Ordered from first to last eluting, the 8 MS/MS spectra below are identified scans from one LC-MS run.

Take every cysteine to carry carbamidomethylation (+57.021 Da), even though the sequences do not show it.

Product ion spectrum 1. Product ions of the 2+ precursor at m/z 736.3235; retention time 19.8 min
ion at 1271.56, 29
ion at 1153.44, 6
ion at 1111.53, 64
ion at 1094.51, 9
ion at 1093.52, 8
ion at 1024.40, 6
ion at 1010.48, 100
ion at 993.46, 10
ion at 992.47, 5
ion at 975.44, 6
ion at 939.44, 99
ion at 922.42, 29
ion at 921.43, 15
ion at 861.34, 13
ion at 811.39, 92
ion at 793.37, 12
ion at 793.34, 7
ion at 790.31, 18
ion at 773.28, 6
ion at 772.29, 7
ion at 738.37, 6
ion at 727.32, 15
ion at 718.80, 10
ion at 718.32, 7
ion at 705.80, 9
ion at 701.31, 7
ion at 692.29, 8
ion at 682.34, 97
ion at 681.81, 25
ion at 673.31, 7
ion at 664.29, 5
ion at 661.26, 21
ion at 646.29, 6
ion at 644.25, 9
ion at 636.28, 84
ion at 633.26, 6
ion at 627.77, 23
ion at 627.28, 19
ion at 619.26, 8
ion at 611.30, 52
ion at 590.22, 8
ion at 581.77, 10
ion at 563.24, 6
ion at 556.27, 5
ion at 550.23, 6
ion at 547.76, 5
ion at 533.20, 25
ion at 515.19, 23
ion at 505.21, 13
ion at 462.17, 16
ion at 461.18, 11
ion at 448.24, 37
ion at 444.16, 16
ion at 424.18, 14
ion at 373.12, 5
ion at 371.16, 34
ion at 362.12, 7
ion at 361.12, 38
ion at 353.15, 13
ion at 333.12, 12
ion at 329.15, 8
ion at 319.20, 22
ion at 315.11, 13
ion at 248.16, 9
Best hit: AECTAQEAYEATK (confidence 99%)
What each peak is: 248.16 is y2, 319.20 is y3, 448.24 is y4, 611.30 is y5, 682.34 is y6, 811.39 is y7, 939.44 is y8, 1010.48 is y9, 1111.53 is y10, 556.27 is y10++, 1271.56 is y11, 636.28 is y11++, 361.12 is b3, 462.17 is b4, 533.20 is b5, 661.26 is b6, 790.31 is b7, 861.34 is b8, 1024.40 is b9, 1153.44 is b10, 793.37 is y7-H2O, 921.43 is y8-H2O, 922.42 is y8-NH3, 992.47 is y9-H2O, 993.46 is y9-NH3, 1093.52 is y10-H2O, 1094.51 is y10-NH3, 547.76 is y10-NH3++, 627.28 is y11-H2O++, 627.77 is y11-NH3++, 692.29 is y12-NH3++, 444.16 is b4-H2O, 515.19 is b5-H2O, 772.29 is b7-H2O, 773.28 is b7-NH3, 333.12 is a3, 505.21 is a5, 633.26 is a6, 727.32 is prec-H2O++, 461.18 is int(CTAQ)

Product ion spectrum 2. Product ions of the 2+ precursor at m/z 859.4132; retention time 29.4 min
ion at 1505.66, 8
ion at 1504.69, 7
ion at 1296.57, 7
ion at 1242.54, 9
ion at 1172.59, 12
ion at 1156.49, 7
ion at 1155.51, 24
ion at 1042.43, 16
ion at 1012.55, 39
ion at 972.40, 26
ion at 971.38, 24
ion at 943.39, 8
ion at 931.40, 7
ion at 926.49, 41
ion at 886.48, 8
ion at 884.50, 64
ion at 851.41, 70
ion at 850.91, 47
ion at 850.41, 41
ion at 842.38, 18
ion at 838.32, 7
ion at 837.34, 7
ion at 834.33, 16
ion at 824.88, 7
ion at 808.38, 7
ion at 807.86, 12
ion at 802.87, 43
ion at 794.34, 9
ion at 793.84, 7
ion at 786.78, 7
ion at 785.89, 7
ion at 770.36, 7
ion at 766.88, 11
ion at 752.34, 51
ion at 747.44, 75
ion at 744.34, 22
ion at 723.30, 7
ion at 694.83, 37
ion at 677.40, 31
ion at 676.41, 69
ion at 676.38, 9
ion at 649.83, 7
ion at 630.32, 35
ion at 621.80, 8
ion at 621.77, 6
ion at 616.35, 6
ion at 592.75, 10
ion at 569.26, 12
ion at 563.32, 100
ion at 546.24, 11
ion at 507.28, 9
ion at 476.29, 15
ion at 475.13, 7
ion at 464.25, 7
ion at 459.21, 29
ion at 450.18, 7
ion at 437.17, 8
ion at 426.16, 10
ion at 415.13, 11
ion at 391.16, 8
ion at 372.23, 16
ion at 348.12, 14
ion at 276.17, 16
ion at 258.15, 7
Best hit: LTDESCQHAISSITR (confidence 99%)
What each peak is: 276.17 is y2, 476.29 is y4, 563.32 is y5, 676.41 is y6, 747.44 is y7, 884.50 is y8, 1012.55 is y9, 1172.59 is y10, 630.32 is y11++, 694.83 is y12++, 752.34 is y13++, 802.87 is y14++, 459.21 is b4, 546.24 is b5, 834.33 is b7, 971.38 is b8, 1042.43 is b9, 1155.51 is b10, 1242.54 is b11, 621.77 is b11++, 372.23 is y3-NH3, 621.80 is y11-NH3++, 943.39 is a8, 850.41 is prec-H2O++, 850.91 is prec-NH3++, 426.16 is int(CQH), 851.41 is prec-NH3++ isotope

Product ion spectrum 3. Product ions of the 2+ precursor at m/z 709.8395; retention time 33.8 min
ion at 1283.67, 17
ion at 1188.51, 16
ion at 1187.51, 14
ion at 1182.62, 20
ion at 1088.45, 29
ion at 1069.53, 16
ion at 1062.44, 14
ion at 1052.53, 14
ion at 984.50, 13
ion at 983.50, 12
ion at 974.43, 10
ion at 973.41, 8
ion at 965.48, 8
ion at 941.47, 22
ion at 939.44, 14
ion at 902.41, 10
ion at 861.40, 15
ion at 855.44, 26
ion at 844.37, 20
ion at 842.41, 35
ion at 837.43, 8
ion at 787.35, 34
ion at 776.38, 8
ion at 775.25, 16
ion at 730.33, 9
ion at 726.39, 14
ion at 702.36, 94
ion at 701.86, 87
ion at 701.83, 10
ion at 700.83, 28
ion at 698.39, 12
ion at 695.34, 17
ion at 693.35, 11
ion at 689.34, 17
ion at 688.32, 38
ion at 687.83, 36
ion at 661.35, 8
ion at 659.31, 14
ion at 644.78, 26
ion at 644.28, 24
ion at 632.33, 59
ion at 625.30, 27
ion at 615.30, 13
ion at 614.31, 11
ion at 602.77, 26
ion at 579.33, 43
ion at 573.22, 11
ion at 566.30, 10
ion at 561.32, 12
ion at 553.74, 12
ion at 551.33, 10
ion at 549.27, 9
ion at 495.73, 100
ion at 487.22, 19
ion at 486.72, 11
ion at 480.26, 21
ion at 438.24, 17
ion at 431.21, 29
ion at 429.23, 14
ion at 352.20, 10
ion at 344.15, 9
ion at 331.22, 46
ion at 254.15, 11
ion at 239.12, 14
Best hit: TLVDEGGDWDRR (confidence 99%)
What each peak is: 331.22 is y2, 632.33 is y4, 861.40 is y7, 431.21 is y7++, 495.73 is y8++, 602.77 is y10++, 659.31 is y11++, 429.23 is b4, 615.30 is b6, 787.35 is b8, 973.41 is b9, 1088.45 is b10, 614.31 is y4-H2O, 730.33 is y5-NH3, 844.37 is y7-NH3, 486.72 is y8-H2O++, 487.22 is y8-NH3++, 1187.51 is y10-NH3, 700.83 is prec-H2O++, 344.15 is int(VDE), 1188.51 is y10-NH3 isotope

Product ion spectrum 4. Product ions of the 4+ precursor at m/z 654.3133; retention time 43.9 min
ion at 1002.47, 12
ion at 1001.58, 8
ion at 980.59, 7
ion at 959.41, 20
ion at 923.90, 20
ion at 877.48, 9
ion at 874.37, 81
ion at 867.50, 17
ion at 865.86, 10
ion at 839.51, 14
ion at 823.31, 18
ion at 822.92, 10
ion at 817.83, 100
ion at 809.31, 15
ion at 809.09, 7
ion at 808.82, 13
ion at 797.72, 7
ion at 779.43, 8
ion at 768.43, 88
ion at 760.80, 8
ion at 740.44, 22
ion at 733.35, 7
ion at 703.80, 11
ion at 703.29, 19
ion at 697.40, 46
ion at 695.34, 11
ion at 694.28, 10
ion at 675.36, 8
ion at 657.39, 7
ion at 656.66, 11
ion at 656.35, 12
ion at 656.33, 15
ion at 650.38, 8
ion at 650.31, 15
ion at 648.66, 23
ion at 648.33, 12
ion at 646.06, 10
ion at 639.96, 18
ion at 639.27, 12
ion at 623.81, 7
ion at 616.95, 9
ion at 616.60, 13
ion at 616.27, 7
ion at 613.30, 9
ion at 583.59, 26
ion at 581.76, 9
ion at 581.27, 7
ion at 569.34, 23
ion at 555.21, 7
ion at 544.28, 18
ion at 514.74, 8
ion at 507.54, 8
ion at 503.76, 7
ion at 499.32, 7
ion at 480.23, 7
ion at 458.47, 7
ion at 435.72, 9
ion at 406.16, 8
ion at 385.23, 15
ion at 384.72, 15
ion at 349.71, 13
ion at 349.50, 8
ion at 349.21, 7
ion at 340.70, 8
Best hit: LRDIAQAVLNDEDDRYDGHDAGR (confidence 90%)
What each peak is: 581.27 is y10++, 703.29 is y12++, 760.80 is y13++, 507.54 is y13+++, 817.83 is y14++, 874.37 is y15++, 923.90 is y16++, 616.27 is y16+++, 959.41 is y17++, 639.96 is y17+++, 569.34 is b5, 697.40 is b6, 349.21 is b6++, 768.43 is b7, 384.72 is b7++, 867.50 is b8, 980.59 is b9, 514.74 is y9-H2O++, 694.28 is y12-H2O++, 808.82 is y14-H2O++, 809.31 is y14-NH3++, 865.86 is y15-NH3++, 340.70 is b6-NH3++, 740.44 is a7, 839.51 is a8, 616.60 is y16+++ isotope

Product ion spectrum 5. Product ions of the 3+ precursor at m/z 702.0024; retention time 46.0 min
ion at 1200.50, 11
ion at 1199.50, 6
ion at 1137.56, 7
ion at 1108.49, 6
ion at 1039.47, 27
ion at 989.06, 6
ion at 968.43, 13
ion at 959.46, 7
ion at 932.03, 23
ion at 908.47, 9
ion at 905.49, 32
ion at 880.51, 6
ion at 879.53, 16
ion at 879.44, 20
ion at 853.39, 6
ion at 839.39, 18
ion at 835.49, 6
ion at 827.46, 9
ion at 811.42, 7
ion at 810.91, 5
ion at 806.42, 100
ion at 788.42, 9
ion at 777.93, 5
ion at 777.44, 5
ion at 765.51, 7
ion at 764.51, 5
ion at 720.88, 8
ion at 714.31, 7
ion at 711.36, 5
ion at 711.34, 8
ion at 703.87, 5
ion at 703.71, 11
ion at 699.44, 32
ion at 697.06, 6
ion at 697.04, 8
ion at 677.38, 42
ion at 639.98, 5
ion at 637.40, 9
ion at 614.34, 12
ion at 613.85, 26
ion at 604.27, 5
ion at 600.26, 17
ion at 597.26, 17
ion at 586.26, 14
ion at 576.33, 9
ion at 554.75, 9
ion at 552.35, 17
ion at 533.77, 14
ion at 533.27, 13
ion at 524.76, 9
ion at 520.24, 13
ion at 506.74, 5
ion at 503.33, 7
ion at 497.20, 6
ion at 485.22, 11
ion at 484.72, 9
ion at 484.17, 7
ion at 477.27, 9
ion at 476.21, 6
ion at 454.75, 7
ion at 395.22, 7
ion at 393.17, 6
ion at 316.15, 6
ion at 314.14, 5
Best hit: WCHLLEEACIDTVDSKK (confidence 99%)
What each peak is: 477.27 is y4, 576.33 is y5, 677.38 is y6, 905.49 is y8, 533.27 is y9++, 810.91 is y14++, 879.44 is y15++, 959.46 is y16++, 639.98 is y16+++, 484.17 is b3, 597.26 is b4, 839.39 is b6, 968.43 is b7, 484.72 is b7++, 1039.47 is b8, 520.24 is b8++, 1199.50 is b9, 600.26 is b9++, 714.31 is b11++, 524.76 is y9-NH3++, 316.15 is int(DTV), 485.22 is b7++ isotope, 533.77 is y9++ isotope

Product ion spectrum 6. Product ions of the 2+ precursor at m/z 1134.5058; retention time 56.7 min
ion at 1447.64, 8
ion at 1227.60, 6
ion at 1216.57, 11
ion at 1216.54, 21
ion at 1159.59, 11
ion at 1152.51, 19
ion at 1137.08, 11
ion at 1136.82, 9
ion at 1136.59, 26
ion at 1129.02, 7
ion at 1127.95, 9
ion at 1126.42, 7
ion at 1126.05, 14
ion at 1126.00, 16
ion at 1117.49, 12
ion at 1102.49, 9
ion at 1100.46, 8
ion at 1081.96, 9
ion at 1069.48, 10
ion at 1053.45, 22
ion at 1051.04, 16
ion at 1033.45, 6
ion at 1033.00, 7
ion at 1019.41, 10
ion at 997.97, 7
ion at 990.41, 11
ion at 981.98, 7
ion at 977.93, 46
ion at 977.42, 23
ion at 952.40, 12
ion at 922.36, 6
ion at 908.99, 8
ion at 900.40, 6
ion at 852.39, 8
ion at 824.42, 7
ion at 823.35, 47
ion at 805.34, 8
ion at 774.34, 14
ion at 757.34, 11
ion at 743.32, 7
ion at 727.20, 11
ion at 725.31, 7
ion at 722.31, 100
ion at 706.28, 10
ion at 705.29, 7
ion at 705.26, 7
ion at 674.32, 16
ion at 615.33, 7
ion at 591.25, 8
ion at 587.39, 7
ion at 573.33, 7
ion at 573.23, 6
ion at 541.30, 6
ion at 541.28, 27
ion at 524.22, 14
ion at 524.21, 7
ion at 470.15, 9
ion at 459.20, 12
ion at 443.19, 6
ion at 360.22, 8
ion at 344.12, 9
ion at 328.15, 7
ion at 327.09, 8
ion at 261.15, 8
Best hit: WKPETEEEFEDSMGNVVNK (confidence 90%)
What each peak is: 261.15 is y2, 360.22 is y3, 573.33 is y5, 977.42 is y17++, 541.28 is b4, 900.40 is b7, 805.34 is y14-NH3++, 1126.00 is prec-NH3++, 977.93 is y17++ isotope

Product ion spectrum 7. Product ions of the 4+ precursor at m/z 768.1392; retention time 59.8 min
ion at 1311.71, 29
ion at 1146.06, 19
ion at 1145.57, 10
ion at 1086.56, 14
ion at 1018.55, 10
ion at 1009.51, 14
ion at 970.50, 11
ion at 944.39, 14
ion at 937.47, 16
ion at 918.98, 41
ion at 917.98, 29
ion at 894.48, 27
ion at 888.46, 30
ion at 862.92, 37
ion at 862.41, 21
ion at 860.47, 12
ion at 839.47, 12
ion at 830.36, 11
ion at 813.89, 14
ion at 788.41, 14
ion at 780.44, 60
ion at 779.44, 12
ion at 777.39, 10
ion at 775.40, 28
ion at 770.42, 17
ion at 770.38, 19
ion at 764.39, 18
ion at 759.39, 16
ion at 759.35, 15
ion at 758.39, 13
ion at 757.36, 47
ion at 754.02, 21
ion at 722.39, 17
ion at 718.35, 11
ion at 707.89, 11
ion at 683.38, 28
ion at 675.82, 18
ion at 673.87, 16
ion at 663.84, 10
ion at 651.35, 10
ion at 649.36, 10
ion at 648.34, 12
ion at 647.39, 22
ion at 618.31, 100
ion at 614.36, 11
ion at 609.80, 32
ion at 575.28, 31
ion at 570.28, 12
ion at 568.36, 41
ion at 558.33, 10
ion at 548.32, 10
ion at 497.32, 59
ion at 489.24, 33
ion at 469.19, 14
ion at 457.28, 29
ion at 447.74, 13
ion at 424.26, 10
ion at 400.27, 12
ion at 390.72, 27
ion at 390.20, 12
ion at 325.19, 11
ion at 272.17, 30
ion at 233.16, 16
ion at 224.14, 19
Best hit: FLETEIKKDELPIYDPEDNPDAPKPR (confidence 99%)
What each peak is: 272.17 is y2, 400.27 is y3, 497.32 is y4, 568.36 is y5, 683.38 is y6, 780.44 is y7, 390.72 is y7++, 894.48 is y8, 447.74 is y8++, 1009.51 is y9, 618.31 is y11++, 675.82 is y12++, 757.36 is y13++, 813.89 is y14++, 862.41 is y15++, 575.28 is y15+++, 390.20 is b3, 673.87 is b11++, 722.39 is b12++, 860.47 is b14++, 917.98 is b15++, 1145.57 is b19++, 609.80 is y11-NH3++, 770.42 is b13-NH3++, 233.16 is a2, 489.24 is int(PIYD), 862.92 is y15++ isotope

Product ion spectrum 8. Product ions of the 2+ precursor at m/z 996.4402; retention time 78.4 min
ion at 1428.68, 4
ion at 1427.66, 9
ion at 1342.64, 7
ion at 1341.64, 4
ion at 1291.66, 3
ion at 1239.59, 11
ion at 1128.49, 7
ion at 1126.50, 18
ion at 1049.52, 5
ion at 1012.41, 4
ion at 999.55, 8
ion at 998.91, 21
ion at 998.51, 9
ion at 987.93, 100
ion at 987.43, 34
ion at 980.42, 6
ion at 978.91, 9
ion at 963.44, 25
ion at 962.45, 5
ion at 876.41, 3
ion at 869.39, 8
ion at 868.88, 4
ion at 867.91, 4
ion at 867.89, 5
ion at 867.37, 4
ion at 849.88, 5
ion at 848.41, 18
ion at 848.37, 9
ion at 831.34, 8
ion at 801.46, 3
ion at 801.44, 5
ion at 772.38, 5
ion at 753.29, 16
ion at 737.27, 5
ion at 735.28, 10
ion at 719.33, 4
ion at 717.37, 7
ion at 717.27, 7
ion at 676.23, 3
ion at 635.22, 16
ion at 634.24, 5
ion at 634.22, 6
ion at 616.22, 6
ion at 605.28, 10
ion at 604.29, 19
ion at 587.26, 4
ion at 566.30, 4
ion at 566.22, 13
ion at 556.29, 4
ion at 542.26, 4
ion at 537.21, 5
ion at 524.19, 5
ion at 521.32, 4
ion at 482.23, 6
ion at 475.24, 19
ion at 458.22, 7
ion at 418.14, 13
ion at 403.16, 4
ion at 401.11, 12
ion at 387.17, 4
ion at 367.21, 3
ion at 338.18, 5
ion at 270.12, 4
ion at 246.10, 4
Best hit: QECFSTLYDMIEHYR (confidence 99%)
What each peak is: 338.18 is y2, 475.24 is y3, 604.29 is y4, 717.37 is y5, 848.41 is y6, 963.44 is y7, 482.23 is y7++, 1126.50 is y8, 1239.59 is y9, 1427.66 is y11, 867.89 is y13++, 418.14 is b3, 753.29 is b6, 458.22 is y3-NH3, 587.26 is y4-NH3, 401.11 is b3-NH3, 634.22 is b5-H2O, 635.22 is b5-NH3, 735.28 is b6-H2O, 848.37 is b7-H2O, 1012.41 is b8-NH3, 987.43 is prec-H2O++, 987.93 is prec-NH3++, 524.19 is int(ECFS)

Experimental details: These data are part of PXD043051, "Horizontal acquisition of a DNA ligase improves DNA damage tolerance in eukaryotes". Derived from Adineta vaga. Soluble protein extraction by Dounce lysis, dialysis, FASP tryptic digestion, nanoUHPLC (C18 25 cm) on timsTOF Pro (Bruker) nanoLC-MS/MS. Experimental condition: material: whole animal soluble protein extract. The peptides result from digestion with trypsin. The measurements were made on timsTOF Pro.